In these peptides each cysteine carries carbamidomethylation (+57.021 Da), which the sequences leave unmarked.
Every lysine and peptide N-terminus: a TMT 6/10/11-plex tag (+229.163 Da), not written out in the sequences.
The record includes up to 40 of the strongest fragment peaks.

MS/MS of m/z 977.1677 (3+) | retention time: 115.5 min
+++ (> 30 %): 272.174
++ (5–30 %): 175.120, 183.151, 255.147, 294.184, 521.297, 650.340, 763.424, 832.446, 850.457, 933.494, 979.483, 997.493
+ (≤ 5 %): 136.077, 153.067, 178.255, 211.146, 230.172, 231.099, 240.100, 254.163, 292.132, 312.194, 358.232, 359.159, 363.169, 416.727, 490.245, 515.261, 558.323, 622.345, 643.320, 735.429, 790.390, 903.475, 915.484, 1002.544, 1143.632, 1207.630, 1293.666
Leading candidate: QYEISM(+15.99)PITEQAYQVLFQGADPR
P(correct): 99%
PTMs: oxidation on M6 | Molecular formula: C128[13C]4H202N31[15N]O41S | Theoretical neutral mass: 2928.4530 Da | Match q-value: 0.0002 | Organism: Desulfitobacterium hafniense | Precursor neutral mass: 2928.481 Da | Order not shown by the fragments: P7-I8, T9-A12, Y13-Q14, G19-D21
Peak assignments: 136.077 imm. Y, 175.120 y1, 183.151 int(PI-CO), 211.146 int(PI), 230.172 cleaved tag, 231.099 int(TE), 254.163 y2-H2O, 255.147 y2-NH3, 272.174 y2, 292.132 int(YQ), 294.184 int(PIT-H2O), 312.194 int(PIT), 358.232 b1, 359.159 int(TEQ), 363.169 int(QAY), 515.261 y5, 521.297 b2, 622.345 a3, 643.320 y6, 650.340 b3, 735.429 a4, 763.424 b4, 790.390 y7, 832.446 b5-H2O, 850.457 b5, 903.475 y8, 933.494 b6-CH4SO, 979.483 b6-H2O, 997.493 b6, 1002.544 y9, 1143.632 b8-CH4SO, 1207.630 b8, 1293.666 y11

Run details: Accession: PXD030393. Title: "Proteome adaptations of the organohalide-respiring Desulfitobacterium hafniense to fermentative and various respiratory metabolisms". This sample is of Desulfitobacterium hafniense DCB-2 origin. Recorded for this sample: strain: DCB-2; material: cells; extract: OFF-Gel peptide fraction; fraction: 01. Protease: trypsin. Precursors were fragmented using HCD; instrument: Orbitrap Fusion Lumos.